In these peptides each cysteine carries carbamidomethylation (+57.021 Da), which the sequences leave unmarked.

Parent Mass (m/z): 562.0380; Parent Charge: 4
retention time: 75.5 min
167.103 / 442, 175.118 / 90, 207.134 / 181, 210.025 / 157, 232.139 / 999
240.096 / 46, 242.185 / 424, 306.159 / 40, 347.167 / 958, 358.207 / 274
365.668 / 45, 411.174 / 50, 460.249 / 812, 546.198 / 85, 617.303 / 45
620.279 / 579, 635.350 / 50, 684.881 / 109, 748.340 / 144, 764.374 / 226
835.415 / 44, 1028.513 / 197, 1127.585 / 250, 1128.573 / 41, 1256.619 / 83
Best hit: LKPGQKPQQTYVEQCLN(deam)GR
Estimated confidence: 99%
Modified residues: deamidation on N17
Chemical formula: C96H157N29O31S
Intensity explained: 66%
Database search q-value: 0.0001
Order not fixed by the main ion series: L1-K2, P3-G4, Q5-Y11
Interpreted peaks: 175.118 -> y1, 232.139 -> y2, 347.167 -> y3, 460.249 -> y4, 620.279 -> y5, 748.340 -> y6, 617.303 -> y15 3+, 242.185 -> b2, 635.350 -> b11 2+, 684.881 -> b12 2+

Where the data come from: Species: Pseudomonas putida KT2440. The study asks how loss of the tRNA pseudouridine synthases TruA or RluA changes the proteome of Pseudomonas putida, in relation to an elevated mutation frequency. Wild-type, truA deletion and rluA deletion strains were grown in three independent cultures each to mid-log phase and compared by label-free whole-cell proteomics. Experimental condition: strain: PaW85 (KT2440 isogenic); material: whole cells; genotype: wild type; medium: M9 glucose + casamino acids; time: mid-log phase. Proteolysis: trypsin. Data acquired on LTQ Orbitrap XL.